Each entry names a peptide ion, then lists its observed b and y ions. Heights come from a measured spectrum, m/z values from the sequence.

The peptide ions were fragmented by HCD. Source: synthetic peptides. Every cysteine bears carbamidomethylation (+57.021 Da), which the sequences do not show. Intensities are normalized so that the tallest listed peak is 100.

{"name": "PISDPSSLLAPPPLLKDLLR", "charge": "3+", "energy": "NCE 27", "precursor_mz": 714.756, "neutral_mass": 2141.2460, "ms2": [[175.12, 6, "y1+"], [211.14, 13, "b2+"], [401.29, 6, "y3+"], [413.20, 14, "b4+"], [484.32, 7, "y8++"], [532.84, 17, "y9++"], [581.37, 100, "y10++"], [616.89, 10, "y11++"], [797.40, 21, "b8+"], [865.53, 26, "y16++"], [910.49, 9, "b9+"], [928.03, 6, "b18++"], [966.56, 34, "y18++"], [967.63, 17, "y8+"], [981.53, 14, "b10+"], [1023.10, 6, "y19++"], [1064.68, 24, "y9+"], [1161.74, 63, "y10+"], [1232.77, 8, "y11+"]]}

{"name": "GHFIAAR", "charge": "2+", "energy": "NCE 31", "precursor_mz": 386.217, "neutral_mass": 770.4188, "ms2": [[175.12, 24, "y1+"], [195.09, 97, "b2+"], [246.16, 4, "y2+"], [317.19, 15, "y3+"], [342.16, 16, "b3+"], [357.71, 9, "y6++"], [430.28, 42, "y4+"], [455.24, 1, "b4+"], [526.28, 1, "b5+"], [577.35, 100, "y5+"], [597.31, 1, "b6+"], [714.40, 1, "y6+"]]}

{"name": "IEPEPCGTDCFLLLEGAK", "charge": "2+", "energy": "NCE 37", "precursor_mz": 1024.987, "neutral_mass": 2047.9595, "ms2": [[147.11, 39, "y1+"], [218.15, 20, "y2+"], [243.13, 63, "b2+"], [275.17, 100, "y3+"], [340.19, 6, "b3+"], [404.21, 81, "y4+"], [469.23, 5, "b4+"], [517.30, 87, "y5+"], [630.38, 69, "y6+"], [742.35, 7, "y13++"], [743.47, 41, "y7+"], [790.88, 42, "y14++"], [890.53, 27, "y8+"], [1050.57, 37, "y9+"], [1165.59, 27, "y10+"], [1266.64, 13, "y11+"], [1323.66, 42, "y12+"], [1483.69, 17, "y13+"], [1580.74, 21, "y14+"], [1709.79, 2, "y15+"]]}

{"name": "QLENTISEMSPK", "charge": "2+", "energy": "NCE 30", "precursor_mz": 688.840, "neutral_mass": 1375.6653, "ms2": [[147.11, 12, "y1+"], [242.15, 22, "b2+"], [244.17, 61, "y2+"], [331.20, 31, "y3+"], [371.19, 11, "b3+"], [462.24, 23, "y4+"], [591.28, 17, "y5+"], [678.31, 100, "y6+"], [791.40, 42, "y7+"], [892.44, 30, "y8+"], [1006.49, 47, "y9+"], [1135.53, 74, "y10+"], [1248.61, 6, "y11+"]]}

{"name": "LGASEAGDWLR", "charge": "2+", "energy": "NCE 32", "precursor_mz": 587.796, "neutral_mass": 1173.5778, "ms2": [[171.11, 67, "b2+"], [175.12, 12, "y1+"], [242.15, 22, "b3+"], [288.20, 6, "y2+"], [329.18, 5, "b4+"], [458.22, 10, "b5+"], [467.22, 3, "y8++"], [474.28, 29, "y3+"], [529.26, 1, "b6+"], [589.31, 9, "y4+"], [646.33, 71, "y5+"], [717.37, 100, "y6+"], [846.41, 46, "y7+"], [933.44, 80, "y8+"], [1004.48, 30, "y9+"], [1061.50, 75, "y10+"]]}

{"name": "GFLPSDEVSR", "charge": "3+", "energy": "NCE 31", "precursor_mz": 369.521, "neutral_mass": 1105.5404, "ms2": [[175.12, 100, "y1+"], [205.10, 52, "b2+"], [262.15, 58, "y2+"], [318.18, 12, "b3+"], [361.22, 84, "y3+"], [395.19, 15, "y7++"], [490.26, 41, "y4+"], [605.29, 19, "y5+"], [692.32, 49, "y6+"]]}

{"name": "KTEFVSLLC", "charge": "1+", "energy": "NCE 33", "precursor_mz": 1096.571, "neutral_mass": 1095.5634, "ms2": [[179.05, 32, "y1+"], [230.15, 20, "b2+"], [292.13, 37, "y2+"], [359.19, 23, "b3+"], [405.22, 5, "y3+"], [492.25, 5, "y4+"], [506.26, 47, "b4+"], [605.33, 100, "b5+"], [692.36, 48, "b6+"], [738.39, 4, "y6+"], [805.45, 99, "b7+"], [918.53, 66, "b8+"]]}

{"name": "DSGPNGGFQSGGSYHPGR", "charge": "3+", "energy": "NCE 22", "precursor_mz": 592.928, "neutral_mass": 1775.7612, "ms2": [[203.07, 16, "b2+"], [329.19, 17, "y3+"], [415.70, 11, "y8++"], [459.21, 26, "y9++"], [523.24, 12, "y10++"], [596.78, 33, "y11++"], [625.29, 54, "y12++"], [653.80, 100, "y13++"], [710.82, 28, "y14++"], [759.35, 52, "y15++"], [787.86, 51, "y16++"]]}

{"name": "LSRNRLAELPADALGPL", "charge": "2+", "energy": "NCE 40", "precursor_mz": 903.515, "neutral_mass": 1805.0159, "ms2": [[132.10, 1, "y1+"], [201.12, 1, "b2+"], [229.15, 46, "y2+"], [286.18, 13, "y3+"], [357.22, 4, "b3+"], [399.26, 1, "y4+"], [470.77, 18, "b8++"], [471.27, 6, "b4+"], [527.31, 5, "b9++"], [575.84, 4, "b10++"], [611.36, 5, "b11++"], [627.37, 2, "b5+"], [668.87, 100, "b12++"], [704.39, 9, "b13++"], [753.41, 1, "y8+"], [760.93, 2, "b14++"], [789.44, 3, "b15++"], [811.49, 1, "b7+"], [837.97, 2, "b16++"], [846.97, 5, "y16++"], [866.50, 1, "y9+"], [940.53, 3, "b8+"], [1053.62, 1, "b9+"], [1221.71, 1, "b11+"], [1336.73, 2, "b12+"], [1407.77, 1, "b13+"], [1577.88, 1, "b15+"]]}

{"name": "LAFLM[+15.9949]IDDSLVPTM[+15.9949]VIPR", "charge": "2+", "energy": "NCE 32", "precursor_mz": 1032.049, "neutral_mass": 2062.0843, "ms2": [[175.12, 4, "y1+"], [185.13, 11, "b2+"], [272.17, 30, "y2+"], [332.20, 31, "b3+"], [385.26, 9, "y3+"], [445.28, 6, "b4+"], [484.32, 5, "y4+"], [592.32, 16, "b5+"], [631.36, 1, "y5+"], [705.40, 5, "b6+"], [732.41, 2, "y6+"], [820.43, 3, "b7+"], [829.46, 100, "y7+"], [928.53, 22, "y8+"], [935.45, 3, "b8+"], [1022.49, 4, "b9+"], [1041.61, 10, "y9+"], [1128.64, 13, "y10+"], [1135.57, 2, "b10+"], [1234.64, 2, "b11+"], [1243.67, 10, "y11+"], [1358.70, 26, "y12+"], [1471.78, 15, "y13+"], [1618.82, 5, "y14+"]]}

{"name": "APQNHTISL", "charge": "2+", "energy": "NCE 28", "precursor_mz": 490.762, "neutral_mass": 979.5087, "ms2": [[110.07, 1, "imm. H"], [132.10, 21, "y1+"], [169.10, 10, "b2+"], [219.13, 100, "y2+"], [274.63, 1, "b5++"], [297.16, 1, "b3+"], [325.16, 19, "b6++"], [332.22, 3, "y3+"], [381.70, 22, "b7++"], [406.72, 3, "y7++"], [425.21, 34, "b8++"], [433.27, 1, "y4+"], [455.24, 86, "y8++"], [548.26, 8, "b5+"], [570.32, 3, "y5+"], [649.31, 18, "b6+"], [684.37, 4, "y6+"], [762.39, 35, "b7+"], [812.43, 9, "y7+"], [849.42, 9, "b8+"], [909.48, 3, "y8+"]]}

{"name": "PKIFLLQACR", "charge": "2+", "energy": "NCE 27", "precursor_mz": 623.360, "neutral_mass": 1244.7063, "ms2": [[175.12, 5, "y1+"], [226.15, 72, "b2+"], [335.15, 4, "y2+"], [339.24, 49, "b3+"], [406.19, 12, "y3+"], [486.31, 13, "b4+"], [534.25, 27, "y4+"], [574.83, 36, "y9++"], [599.39, 16, "b5+"], [647.33, 45, "y5+"], [712.48, 10, "b6+"], [760.41, 34, "y6+"], [840.53, 4, "b7+"], [907.48, 100, "y7+"], [1020.57, 99, "y8+"], [1071.60, 3, "b9+"], [1148.66, 6, "y9+"]]}

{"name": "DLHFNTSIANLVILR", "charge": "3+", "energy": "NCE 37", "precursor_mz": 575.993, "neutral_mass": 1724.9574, "ms2": [[175.12, 46, "y1+"], [229.12, 4, "b2+"], [288.20, 21, "y2+"], [364.67, 4, "b6++"], [366.18, 51, "b3+"], [401.29, 65, "y3+"], [500.36, 100, "y4+"], [513.25, 18, "b4+"], [613.44, 37, "y5+"], [627.29, 23, "b5+"], [727.48, 61, "y6+"], [728.34, 17, "b6+"], [798.52, 56, "y7+"], [815.37, 28, "b7+"], [911.60, 12, "y8+"], [928.45, 7, "b8+"], [999.49, 12, "b9+"], [1113.53, 11, "b10+"]]}